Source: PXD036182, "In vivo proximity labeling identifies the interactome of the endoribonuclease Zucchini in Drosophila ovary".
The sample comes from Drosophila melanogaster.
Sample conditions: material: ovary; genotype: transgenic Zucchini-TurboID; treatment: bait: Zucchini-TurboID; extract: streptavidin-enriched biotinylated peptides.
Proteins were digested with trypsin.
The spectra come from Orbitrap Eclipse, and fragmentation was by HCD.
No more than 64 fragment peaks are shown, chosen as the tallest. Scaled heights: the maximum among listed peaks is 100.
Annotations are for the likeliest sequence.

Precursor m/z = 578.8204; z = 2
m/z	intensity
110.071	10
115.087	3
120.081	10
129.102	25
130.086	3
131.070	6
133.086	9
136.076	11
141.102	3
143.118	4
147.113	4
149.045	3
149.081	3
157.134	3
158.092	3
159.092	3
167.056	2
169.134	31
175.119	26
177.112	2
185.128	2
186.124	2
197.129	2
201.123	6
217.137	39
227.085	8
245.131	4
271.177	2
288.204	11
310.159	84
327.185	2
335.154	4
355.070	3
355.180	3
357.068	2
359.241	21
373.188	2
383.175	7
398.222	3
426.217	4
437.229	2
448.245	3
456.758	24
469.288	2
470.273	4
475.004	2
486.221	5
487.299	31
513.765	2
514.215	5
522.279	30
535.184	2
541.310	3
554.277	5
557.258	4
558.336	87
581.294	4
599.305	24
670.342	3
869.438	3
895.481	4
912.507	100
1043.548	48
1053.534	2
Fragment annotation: 175.119 (y1 +R) | 288.204 (y2 +L) | 359.241 (y3 +A) | 487.299 (y4 +Q) | 558.336 (y5 +A) | 912.507 (y6 +K(bio)) | 456.758 (y6^2) | 1043.548 (y7 +M) | 522.279 (y7^2) | 245.131 (b2 +IM) | 599.305 (b3 +K(bio)) | 670.342 (b4 +A) | 869.438 (b6 +QA) | 158.092 (y1-NH3) | 271.177 (y2-NH3) | 469.288 (y4-H2O) | 470.273 (y4-NH3) | 541.310 (y5-NH3) | 895.481 (y6-NH3) | 448.245 (y6-NH3^2) | 513.765 (y7-NH3^2) | 581.294 (b3-H2O) | 426.217 (b6-H2O^2) | 217.137 (a2) | 157.134 (internal AL-CO) | 185.128 (internal AL) | 486.221 (internal MK(bio)) | 554.277 (internal K(bio)AQ) | 557.258 (internal MK(bio)A)
Ranked matches:
#1 IMK(bio)AQALR | 0.90
Modifications: biotinylation on K3
Chemical formula: C50H89N15O12S2
Bond coverage: 7 of 7
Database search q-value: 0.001
Protein's organism: Drosophila melanogaster
Order not fixed by the main ion series: none